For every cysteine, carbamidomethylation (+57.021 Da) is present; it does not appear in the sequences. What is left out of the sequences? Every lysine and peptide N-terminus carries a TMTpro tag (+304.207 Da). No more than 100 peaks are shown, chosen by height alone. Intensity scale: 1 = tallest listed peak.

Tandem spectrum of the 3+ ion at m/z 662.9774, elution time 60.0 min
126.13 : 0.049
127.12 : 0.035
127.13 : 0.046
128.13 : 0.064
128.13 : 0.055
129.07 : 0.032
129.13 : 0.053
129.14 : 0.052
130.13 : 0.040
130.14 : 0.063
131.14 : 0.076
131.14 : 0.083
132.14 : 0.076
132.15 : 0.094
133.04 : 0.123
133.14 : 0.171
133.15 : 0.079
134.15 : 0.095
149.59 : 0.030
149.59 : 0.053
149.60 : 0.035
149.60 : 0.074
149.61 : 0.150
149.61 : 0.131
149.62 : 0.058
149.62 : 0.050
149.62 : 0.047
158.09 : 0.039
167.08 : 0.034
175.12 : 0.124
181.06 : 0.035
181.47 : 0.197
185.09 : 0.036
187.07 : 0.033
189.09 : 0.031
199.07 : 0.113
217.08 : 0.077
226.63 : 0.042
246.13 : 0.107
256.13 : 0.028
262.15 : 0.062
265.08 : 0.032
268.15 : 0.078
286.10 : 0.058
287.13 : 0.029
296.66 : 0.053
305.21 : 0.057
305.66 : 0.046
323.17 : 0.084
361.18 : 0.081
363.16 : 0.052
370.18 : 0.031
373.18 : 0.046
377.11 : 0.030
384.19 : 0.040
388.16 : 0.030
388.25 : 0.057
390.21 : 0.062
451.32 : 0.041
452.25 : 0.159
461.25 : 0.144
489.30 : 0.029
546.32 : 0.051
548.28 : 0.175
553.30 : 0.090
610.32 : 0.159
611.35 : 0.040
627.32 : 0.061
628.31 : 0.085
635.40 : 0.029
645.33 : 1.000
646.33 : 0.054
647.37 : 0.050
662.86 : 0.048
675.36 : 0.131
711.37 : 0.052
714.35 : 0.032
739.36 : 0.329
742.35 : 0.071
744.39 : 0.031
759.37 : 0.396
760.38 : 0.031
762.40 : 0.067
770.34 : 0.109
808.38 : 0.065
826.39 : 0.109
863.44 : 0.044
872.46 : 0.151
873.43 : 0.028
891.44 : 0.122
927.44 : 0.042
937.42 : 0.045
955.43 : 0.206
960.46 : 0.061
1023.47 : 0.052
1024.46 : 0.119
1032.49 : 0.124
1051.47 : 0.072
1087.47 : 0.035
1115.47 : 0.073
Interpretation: M[+15.9949]TGESECLNPSAQSR
Estimated probability: 0.99
Molecular formula: C72[13C]7H132N22[15N]2O31S2 | Intensity explained: 74%
Assignments:
126.13 → tag reporter
127.12 → tag reporter
127.13 → tag reporter
128.13 → tag reporter
128.13 → tag reporter
129.13 → tag reporter
129.14 → tag reporter
130.13 → tag reporter
130.14 → tag reporter
131.14 → tag reporter
131.14 → tag reporter
132.14 → tag reporter
132.15 → tag reporter
133.04 → imm C(cam)
133.14 → tag reporter
133.15 → tag reporter
134.15 → tag reporter
158.09 → y(1)-NH3
167.08 → int PS-H2O
175.12 → y(1)
185.09 → int PS
187.07 → int GE
189.09 → int ES-CO
199.07 → int ES-H2O
217.08 → int ES
256.13 → int PSA
262.15 → y(2)
287.13 → int SAQ
305.21 → tag ion
323.17 → y(6)++
373.18 → y(3)-NH3
377.11 → int SEC
384.19 → int PSAQ
388.16 → int CLN
390.21 → y(3)
452.25 → b(1)
461.25 → y(4)
489.30 → b(2)-CH4SO
546.32 → b(3)-CH4SO
548.28 → y(5)
553.30 → b(2)
610.32 → b(3)
627.32 → y(6)-H2O
628.31 → y(6)-NH3
645.33 → y(6)
646.33 → y(6) M+1
675.36 → b(4)-CH4SO
711.37 → a(4)
739.36 → b(4)
742.35 → y(7)-NH3
759.37 → y(7)
760.38 → y(7) M+1
762.40 → b(5)-CH4SO
808.38 → b(5)-H2O
826.39 → b(5)
872.46 → y(8)
891.44 → b(6)-CH4SO
927.44 → a(6)
937.42 → b(6)-H2O
955.43 → b(6)
1032.49 → y(9)
1051.47 → b(7)-CH4SO
1087.47 → a(7)
1115.47 → b(7)

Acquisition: The study covers Homo sapiens and Mus musculus. Recorded for this sample: run type: fraction series; material: hippocampus; tmt channels: wild type and Crbn knockout mice (4 each); fraction: 14. The proteins were cleaved with trypsin. Fragmentation was carried out by HCD, with Orbitrap Eclipse as the instrument.